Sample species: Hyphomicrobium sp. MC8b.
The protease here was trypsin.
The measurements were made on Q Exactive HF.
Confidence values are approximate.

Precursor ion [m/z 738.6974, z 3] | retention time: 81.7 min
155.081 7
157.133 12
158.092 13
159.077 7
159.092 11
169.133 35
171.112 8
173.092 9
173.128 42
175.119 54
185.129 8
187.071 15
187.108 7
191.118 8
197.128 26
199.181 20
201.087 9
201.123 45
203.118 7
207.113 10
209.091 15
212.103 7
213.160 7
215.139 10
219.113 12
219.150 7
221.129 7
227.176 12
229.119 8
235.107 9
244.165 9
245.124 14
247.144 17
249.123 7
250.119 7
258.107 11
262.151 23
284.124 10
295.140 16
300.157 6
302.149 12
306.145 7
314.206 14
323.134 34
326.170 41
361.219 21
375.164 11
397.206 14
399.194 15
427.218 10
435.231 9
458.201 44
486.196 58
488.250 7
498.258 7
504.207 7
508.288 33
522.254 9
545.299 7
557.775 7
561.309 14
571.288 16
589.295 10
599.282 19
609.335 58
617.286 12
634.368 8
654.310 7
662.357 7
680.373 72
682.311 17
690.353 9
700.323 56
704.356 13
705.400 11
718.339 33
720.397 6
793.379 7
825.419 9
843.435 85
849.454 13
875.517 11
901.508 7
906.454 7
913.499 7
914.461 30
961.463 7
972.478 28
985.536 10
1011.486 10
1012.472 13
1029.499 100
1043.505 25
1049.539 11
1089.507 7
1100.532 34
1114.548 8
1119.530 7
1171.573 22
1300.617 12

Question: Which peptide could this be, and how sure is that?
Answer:
1) EPGGYITPVEAAGEFSTFVSR [very high, 99%]

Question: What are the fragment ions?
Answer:
175.12: y1
262.15: y2
361.22: y3
508.29: y4
609.34: y5
843.44: y7
972.48: y8
1029.50: y9
1100.53: y10
1171.57: y11
1300.62: y12
284.12: b3
504.21: b5
617.29: b6
718.34: b7
914.46: b9
1043.51: b10
1114.55: b11
158.09: y1-NH3
245.12: y2-NH3
825.42: y7-H2O
1011.49: y9-H2O
1012.47: y9-NH3
209.09: b2-H2O
323.13: b4-H2O
486.20: b5-H2O
599.28: b6-H2O
700.32: b7-H2O
589.30: a6
155.08: PG internal
159.08: GE-CO internal
169.13: PV-CO internal
173.09: EA-CO internal
187.07: GE internal
187.11: VS internal
197.13: PV internal
201.09: EA internal
201.12: VE-CO internal
207.11: FS-CO internal
212.10: PGG internal
215.14: IT internal
219.15: FV-CO internal
221.13: TF-CO internal
229.12: VE internal
235.11: FS internal
247.14: FV internal
249.12: TF internal
258.11: AGE internal
300.16: VEA internal
326.17: PVE internal
375.16: PGGY internal
397.21: PVEA internal
427.22: TPVE internal
488.25: PGGYI internal